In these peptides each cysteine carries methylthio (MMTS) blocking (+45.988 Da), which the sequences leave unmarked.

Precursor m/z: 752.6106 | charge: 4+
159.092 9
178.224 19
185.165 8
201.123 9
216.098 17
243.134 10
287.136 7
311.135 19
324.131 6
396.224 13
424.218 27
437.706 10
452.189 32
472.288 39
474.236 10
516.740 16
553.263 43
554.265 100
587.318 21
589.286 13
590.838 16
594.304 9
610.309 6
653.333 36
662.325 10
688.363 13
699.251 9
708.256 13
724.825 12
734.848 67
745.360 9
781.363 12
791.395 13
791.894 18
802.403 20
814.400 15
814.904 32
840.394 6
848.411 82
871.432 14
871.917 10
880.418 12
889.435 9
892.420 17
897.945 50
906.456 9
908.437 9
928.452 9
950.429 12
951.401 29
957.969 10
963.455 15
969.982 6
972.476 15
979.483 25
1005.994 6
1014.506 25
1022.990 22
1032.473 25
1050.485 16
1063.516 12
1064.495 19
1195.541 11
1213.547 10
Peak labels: none
Best candidate: not identified
Observed mass: 3006.413 Da

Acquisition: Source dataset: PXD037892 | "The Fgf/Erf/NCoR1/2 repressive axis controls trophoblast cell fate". Sample from Mus musculus. Sample details: strain: TSGFP trophoblast stem cell line; material: trophoblast stem cells; genotype: Tbl1x-3xFlag overexpression; treatment: PD0325901; dose: 3 µM; extract: anti-FLAG co-immunoprecipitation of nuclear extract, on-bead digest; method: Orbitrap Fusion Lumos. The sample was digested using trypsin. Frag. method: HCD.